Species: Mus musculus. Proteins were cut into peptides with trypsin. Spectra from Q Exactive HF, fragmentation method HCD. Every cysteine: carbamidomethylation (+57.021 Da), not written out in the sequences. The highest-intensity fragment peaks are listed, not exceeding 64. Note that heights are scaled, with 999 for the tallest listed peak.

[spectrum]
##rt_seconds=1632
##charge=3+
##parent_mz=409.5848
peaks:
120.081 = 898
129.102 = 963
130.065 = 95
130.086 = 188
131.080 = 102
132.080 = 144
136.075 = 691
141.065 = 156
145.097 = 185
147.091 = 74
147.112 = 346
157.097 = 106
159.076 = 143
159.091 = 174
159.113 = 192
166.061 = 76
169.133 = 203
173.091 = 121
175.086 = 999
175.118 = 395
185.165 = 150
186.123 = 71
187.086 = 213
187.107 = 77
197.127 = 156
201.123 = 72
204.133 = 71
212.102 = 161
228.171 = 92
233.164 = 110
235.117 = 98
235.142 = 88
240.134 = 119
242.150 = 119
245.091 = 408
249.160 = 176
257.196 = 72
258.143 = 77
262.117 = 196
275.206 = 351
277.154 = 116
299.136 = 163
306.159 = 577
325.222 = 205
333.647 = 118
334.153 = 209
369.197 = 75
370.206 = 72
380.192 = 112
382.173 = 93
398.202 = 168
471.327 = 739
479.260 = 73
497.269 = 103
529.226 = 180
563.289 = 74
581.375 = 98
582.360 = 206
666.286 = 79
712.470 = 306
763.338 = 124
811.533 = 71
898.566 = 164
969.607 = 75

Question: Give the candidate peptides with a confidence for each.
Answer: {"VGTASVLQPVKK": "firm, 99%"}

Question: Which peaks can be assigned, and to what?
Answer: a2+ (129.102), y1-NH3+ (130.086), y1+ (147.112), b2+ (157.097), b3-H2O+ (240.134), y2-H2O+ (257.196), b3+ (258.143), y2+ (275.206), PVK internal (325.222), b5-H2O+ (398.202), y4+ (471.327), b6-H2O+ (497.269), y5-NH3+ (582.360), y6+ (712.470), y7+ (811.533), y8+ (898.566), y9+ (969.607)
Probable second peptide in the scan: LYYVCTAPHCGHR [z=4] - y1+ (175.118), b2+ (277.154), y3+ (369.197), y4+ (529.226), y5+ (666.286), y6+ (763.338)